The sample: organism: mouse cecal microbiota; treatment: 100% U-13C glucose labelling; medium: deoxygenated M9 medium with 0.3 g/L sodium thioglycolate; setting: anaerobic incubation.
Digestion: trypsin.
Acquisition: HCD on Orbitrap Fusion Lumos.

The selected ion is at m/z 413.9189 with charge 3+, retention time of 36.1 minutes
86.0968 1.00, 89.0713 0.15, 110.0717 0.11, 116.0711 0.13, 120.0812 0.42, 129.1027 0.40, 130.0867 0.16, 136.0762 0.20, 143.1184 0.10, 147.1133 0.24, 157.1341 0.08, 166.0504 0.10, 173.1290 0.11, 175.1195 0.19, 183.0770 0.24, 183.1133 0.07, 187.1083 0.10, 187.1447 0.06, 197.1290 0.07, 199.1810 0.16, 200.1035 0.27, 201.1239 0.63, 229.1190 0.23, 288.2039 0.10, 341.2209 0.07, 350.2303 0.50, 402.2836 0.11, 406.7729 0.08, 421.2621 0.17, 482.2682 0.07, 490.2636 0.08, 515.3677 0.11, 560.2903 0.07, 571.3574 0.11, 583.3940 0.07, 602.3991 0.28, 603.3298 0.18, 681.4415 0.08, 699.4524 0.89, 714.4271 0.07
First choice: AQLDIPSIVRK
How sure: 0.99
Mods: none
Elemental formula: C55H98N16O16
Monoisotopic mass: 1238.7347 Da
Matched intensity: 66%
Measured neutral mass: 1238.735 Da
Fragment ions: 86.0968 immonium L/I | 129.1027 y1-H2O | 130.0867 y1-NH3 | 147.1133 y1 | 173.1290 int(SI-CO) | 183.0770 b2-NH3 | 183.1133 int(SI-H2O) | 200.1035 b2 | 201.1239 int(SI) | 229.1190 int(LD) | 341.2209 y6-H2O^2 | 350.2303 y6^2 | 402.2836 y3 | 406.7729 y7^2 | 515.3677 y4 | 602.3991 y5 | 681.4415 y6-H2O | 699.4524 y6